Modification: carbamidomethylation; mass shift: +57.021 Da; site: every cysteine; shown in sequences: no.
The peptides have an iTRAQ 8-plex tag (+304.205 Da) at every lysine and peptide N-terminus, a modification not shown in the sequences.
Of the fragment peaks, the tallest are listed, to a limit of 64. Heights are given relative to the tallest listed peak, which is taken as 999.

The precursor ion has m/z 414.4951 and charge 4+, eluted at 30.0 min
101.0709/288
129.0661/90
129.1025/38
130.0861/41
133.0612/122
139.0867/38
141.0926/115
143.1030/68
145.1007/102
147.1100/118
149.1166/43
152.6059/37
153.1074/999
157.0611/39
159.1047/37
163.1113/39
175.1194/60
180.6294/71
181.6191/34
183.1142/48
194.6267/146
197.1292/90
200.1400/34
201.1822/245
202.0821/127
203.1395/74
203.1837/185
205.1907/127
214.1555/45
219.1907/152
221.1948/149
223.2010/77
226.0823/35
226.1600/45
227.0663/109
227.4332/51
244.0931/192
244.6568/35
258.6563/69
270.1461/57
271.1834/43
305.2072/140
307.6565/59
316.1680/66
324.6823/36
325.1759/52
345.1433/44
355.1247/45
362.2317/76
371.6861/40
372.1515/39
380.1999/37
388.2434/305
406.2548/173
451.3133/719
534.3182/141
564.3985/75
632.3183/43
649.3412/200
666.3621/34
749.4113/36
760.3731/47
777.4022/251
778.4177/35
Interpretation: TQDQISNIK
Confidence: 99%
Chemical formula: C57[13C]14H123N19[15N]2O23
Calculated mass: 1653.9511 Da
Precursor mass error: +0.1 ppm
Matched intensity: 28%
Cleavages seen: 6 of 8
Measured neutral mass: 1653.951 Da
Order not shown by the fragments: I5-N7
Marked peaks:
451.3133 → y1+
101.0709 → immonium Q
777.4022 → b4+
649.3412 → b3+
406.2548 → b1+
534.3182 → b2+
564.3985 → y2+
760.3731 → b4-NH3+
226.1600 → y1++
632.3183 → b3-NH3+
372.1515 → int(QDQ)

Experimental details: The sample was sourced from Capra hircus. Digest: trypsin. Source instrument: Q Exactive HF.